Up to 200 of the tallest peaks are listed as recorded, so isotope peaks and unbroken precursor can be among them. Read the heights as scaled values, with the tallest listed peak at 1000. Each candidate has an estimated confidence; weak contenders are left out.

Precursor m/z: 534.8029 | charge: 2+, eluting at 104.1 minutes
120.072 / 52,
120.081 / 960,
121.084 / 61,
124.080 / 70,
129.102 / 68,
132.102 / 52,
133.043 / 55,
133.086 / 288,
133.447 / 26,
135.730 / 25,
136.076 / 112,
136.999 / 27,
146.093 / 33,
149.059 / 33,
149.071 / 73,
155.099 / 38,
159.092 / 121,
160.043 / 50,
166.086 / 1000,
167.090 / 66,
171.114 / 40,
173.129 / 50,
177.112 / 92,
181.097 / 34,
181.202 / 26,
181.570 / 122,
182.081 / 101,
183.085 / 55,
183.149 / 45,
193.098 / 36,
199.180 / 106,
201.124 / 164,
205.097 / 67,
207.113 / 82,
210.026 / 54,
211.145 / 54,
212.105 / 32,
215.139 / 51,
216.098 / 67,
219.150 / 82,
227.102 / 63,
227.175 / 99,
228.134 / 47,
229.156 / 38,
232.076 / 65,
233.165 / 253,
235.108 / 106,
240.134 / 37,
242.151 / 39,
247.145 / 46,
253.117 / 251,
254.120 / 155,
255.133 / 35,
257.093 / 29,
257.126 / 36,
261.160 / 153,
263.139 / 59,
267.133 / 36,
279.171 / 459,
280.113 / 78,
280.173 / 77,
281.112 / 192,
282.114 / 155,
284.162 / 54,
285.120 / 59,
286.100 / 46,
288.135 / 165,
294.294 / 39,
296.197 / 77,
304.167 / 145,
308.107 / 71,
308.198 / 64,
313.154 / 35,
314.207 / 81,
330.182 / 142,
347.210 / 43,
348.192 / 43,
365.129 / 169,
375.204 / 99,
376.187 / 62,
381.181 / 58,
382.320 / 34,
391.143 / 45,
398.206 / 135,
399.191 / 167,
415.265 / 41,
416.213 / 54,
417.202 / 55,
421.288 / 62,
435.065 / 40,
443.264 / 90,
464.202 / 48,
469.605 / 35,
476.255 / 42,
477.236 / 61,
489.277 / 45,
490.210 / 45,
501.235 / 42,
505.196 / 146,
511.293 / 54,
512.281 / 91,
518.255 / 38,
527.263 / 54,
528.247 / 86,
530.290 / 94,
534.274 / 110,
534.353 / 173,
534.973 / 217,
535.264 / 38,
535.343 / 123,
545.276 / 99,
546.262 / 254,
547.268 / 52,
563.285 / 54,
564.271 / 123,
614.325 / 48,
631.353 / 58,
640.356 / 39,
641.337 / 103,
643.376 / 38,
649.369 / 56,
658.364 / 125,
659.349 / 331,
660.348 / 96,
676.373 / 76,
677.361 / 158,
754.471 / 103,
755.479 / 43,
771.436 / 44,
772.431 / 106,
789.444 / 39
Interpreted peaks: y1 166.086, y2 279.171, b2 261.160, b3 376.187, b4 477.236, b5 564.271, b5-H2O 546.262, b6-H2O 659.349, b7-H2O 772.431, a2 233.165, a3 348.192, int SII-H2O 296.197, int SII 314.207, F immonium 120.081, F immonium 13C 121.084, y1 13C 167.090, y2 13C 280.173, b5-H2O 13C 547.268, b6-H2O 13C 660.348
Likeliest peptide: FIDTSIILF
Chance of being right: 0.98
PTMs: none
Theoretical neutral mass: 1067.5903 Da
Precursor mass error: +0.9 ppm
Matched intensity: 34%
Cleavages seen: 6 of 8
Source protein: Guanine nucleotide-binding protein G(o) subunit alpha (GNAO1, P09471)
Organism: Homo sapiens
Neutral mass: 1067.591 Da
Residues whose order the peaks leave open: F1-I2

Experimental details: Organism of origin: Homo sapiens. Protease for the digest: chymotrypsin. Acquired on Orbitrap Eclipse with HCD.